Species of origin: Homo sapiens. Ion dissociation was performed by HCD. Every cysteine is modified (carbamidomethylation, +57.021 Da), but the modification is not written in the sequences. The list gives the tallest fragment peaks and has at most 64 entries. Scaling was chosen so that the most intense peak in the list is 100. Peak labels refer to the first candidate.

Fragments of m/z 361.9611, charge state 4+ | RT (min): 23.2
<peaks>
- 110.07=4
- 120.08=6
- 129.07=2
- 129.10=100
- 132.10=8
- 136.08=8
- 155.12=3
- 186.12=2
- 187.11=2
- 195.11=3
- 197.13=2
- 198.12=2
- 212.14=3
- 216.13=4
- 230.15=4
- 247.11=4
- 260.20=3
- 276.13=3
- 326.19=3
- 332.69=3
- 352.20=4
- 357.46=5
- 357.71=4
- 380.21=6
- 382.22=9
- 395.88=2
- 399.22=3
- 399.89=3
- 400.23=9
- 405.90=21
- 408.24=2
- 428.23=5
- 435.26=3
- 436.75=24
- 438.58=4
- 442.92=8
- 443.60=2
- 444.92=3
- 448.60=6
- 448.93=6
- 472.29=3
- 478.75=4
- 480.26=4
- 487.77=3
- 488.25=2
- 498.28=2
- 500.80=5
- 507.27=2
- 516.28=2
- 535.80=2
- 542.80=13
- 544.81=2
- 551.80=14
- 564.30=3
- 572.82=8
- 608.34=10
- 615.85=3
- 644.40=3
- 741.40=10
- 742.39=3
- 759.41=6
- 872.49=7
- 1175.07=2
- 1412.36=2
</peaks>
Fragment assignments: y1 +L 132.10, y2 +K 260.20, y7++ 408.24, y8 +G 872.49, y8++ 436.75, y9++ +K 500.80, y11++ +GS 572.82, y11+++ 382.22, y12++ +A 608.34, y12+++ 405.90, y13+++ +K 448.60, b2 +TK 230.15, b12+++ 395.88, b13+++ +K 438.58, y8-NH3++ 428.23, y10-NH3++ 535.80, b2-H2O 212.14, p-H2O++++ 357.46, p-NH3++++ 357.71, y13+++ isotope 448.93
Putative peptide: TKAGSKGGNLRDKL
How sure: very strong
Modifications: none; Elemental formula: C60H109N21O20; Theoretical neutral mass: 1443.8158 Da; Precursor mass error: -0.3 ppm; Intensity explained: 34%; Bonds covered: 8 of 13; From protein: Leucine-rich repeat-containing protein 59 (LRRC59, Q96AG4); Protein's organism: Homo sapiens; Precursor neutral mass: 1443.815 Da; Stretches of unproven order: G4-S5, G8-D12